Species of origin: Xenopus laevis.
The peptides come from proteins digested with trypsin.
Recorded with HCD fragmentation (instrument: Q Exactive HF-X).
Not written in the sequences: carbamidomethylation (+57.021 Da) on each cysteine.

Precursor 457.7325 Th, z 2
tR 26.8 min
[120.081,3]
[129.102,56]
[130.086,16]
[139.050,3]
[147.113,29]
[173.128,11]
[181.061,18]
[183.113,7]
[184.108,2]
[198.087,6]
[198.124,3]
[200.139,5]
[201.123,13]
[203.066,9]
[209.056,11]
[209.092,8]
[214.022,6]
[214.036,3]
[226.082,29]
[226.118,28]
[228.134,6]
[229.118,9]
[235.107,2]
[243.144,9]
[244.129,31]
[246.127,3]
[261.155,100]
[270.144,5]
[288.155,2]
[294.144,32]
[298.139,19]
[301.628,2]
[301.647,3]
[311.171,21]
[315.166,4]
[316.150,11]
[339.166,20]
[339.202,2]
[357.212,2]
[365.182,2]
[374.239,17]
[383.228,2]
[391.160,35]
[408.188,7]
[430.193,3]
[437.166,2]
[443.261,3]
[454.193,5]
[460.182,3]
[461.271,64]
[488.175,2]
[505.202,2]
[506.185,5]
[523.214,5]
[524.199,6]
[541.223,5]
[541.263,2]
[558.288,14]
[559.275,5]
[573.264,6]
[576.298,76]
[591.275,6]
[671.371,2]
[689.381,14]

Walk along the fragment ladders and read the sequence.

The neutral mass calculated from the precursor m/z 457.7325 and charge 2+ is 913.450 Da.

y ladder (C-terminus first), start = water + proton (19.018):
y1 147.113: +128.095 = K
y2 261.155: +114.042 = N
y3 374.239: +113.084 = L/I
y4 461.271: +87.032 = S
y5 576.298: +115.027 = D
y6 689.381: +113.083 = L/I
From the last y ion up to MH+: 225.08 = a stretch that the mass alone does not identify

Beginning at a proton (1.007), read the b ions from the N-terminus:
b(n) 226.082: +225.075 = a stretch that the mass alone does not identify
b(n) 339.166: +113.084 = L/I
b(n) 454.193: +115.027 = D
b(n) 541.223: +87.030 = S
Final b -> MH+ less water: 355.22 = a stretch that the mass alone does not identify

Partial sequence: <gap 225.075>LDSLNK. Any L could be I.

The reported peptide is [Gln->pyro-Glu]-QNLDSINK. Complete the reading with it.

Gap 225.075 -> [Gln->pyro-Glu]-QN (225.075)
The whole peptide comes to 913.451 Da, against 913.450 measured.

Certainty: 99%
Ion assignments: 261.155: y2 | 576.298: y5 | 461.271: y4 | 129.102: y1-18 | 244.129: y2-17 | 226.082: b2 | 147.113: y1 | 311.171: a3 | 339.166: b3 | 298.139: int LDS-18 | 374.239: y3 | 130.086: y1-17 | 689.381: y6 | 558.288: y5-18 | 201.123: int SI | 173.128: int SI-28 | 209.056: b2-17 | 316.150: int LDS | 243.144: y2-18 | 203.066: int DS | 229.118: int LD | 183.113: int SI-18 | 228.134: int NL | 524.199: b5-17 | 198.087: a2 | 200.139: int NL-28 | 559.275: y5-17 | 454.193: b4 | 523.214: b5-18 | 541.223: b5 | 315.166: int SIN | 430.193: int NLDS | 443.261: y4-18 | 437.166: b4-17 | 671.371: y6-18 | 357.212: y3-17